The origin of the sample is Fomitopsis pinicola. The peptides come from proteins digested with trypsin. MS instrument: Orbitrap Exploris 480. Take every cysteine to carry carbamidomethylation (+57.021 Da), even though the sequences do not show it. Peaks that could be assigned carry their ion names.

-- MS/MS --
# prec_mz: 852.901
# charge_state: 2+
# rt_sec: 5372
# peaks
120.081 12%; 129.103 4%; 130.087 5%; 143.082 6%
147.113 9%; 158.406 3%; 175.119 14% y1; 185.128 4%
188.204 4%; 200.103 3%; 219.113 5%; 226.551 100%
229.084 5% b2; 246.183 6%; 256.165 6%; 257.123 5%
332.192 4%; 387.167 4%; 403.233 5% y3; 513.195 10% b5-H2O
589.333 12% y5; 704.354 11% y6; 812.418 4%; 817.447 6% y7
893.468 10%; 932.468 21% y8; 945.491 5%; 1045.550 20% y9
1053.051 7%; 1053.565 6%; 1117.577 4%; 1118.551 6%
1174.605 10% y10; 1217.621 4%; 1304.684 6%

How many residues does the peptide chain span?
The peptide has 15 residues.

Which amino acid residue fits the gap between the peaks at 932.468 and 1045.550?
The step is 113.082; leucine or isoleucine (L/I) has residue mass 113.084 and matches it.

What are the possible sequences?
[+42.0106]-ADSNTEIDLDSVIDR
Certainty: 99%